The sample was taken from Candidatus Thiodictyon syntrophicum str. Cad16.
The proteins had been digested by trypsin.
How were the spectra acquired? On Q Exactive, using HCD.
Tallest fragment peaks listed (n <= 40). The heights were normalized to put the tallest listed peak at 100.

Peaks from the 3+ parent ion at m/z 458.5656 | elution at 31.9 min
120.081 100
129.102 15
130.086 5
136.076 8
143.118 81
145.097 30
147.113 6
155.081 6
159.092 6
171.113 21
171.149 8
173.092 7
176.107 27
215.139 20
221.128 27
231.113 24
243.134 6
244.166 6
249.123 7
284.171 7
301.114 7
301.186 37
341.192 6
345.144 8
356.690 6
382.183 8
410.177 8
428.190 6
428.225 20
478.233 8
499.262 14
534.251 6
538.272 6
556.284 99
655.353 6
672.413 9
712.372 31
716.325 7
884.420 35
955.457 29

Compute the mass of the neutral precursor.
Result 1372.675 Da; calc: (m/z − 1.00728) × 3.

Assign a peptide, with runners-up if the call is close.
GLFTAGDGVGASGHK, 0.99

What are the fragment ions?
120.081 is imm F, 129.102 is y1-18, 130.086 is y1-17, 143.118 is a2, 145.097 is int TA-28, 147.113 is y1, 155.081 is int TA-18, 171.113 is b2, 173.092 is int TA, 221.128 is int FT-28, 231.113 is int FT-18, 249.123 is int FT, 284.171 is y2, 301.114 is int AGDG, 341.192 is y3, 356.690 is y8^2+, 428.225 is y4, 478.233 is y11^2+, 499.262 is y5, 538.272 is y6-18, 556.284 is y6, 655.353 is y7, 712.372 is y8, 884.420 is y10, 955.457 is y11

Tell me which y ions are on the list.
y1, y2, y3, y4, y5, y6, y7, y8, y10 and y11.

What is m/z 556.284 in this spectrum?
Ion: y6. m/z: 556.284. Corresponds to the last 6 residues (GASGHK), charge 1+.